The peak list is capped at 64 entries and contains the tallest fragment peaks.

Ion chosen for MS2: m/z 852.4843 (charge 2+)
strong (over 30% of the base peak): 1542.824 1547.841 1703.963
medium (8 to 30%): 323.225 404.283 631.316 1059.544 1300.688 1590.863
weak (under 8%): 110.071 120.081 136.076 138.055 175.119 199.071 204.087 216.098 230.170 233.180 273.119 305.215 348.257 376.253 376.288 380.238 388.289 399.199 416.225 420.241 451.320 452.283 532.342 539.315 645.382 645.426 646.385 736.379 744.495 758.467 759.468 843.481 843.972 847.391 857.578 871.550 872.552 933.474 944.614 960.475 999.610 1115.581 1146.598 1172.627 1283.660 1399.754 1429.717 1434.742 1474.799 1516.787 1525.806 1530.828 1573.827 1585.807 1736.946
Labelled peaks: y1+ +R (175.119); y4+ +PSG (416.225); y7+ +GSA (631.316); y9+ +SE (847.391); y10+ +L (960.475); y11+ +V (1059.544); y12+ +I (1172.627); y13+ +Q (1300.688); b1+ +(tmtpro)-V (404.283); b2+ +Q (532.342); b3+ +I (645.426); b4+ +V (744.495); b5+ +L (857.578); b6+ +S (944.614); y4-NH3+ (399.199); y13-NH3+ (1283.660); a1+ (376.288); precursor-H2O++ (843.481); precursor-NH3++ (843.972); precursor+ (1703.963); int. GSA (216.098); intact tag (305.215)
Plausible peptides:
#1 (tmtpro)-VQIVLSEGSAPSGR (prob. 0.99)
Precursor mass error: +0.1 ppm; Backbone bonds with an ion: 9 of 13; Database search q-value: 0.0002; Organism: Rattus norvegicus; Order taken from the database: G8-A10, P11-G13

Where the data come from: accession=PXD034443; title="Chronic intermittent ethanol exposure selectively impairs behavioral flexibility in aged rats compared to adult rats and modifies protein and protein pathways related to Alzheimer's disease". Taxonomy: Rattus norvegicus. Sample details: material: hippocampus; time: young adult (8 weeks old at start); tmt mix: ethanol gavage and water gavage rats; fraction: 5. Protease used: trypsin. The spectra were recorded on Q Exactive HF.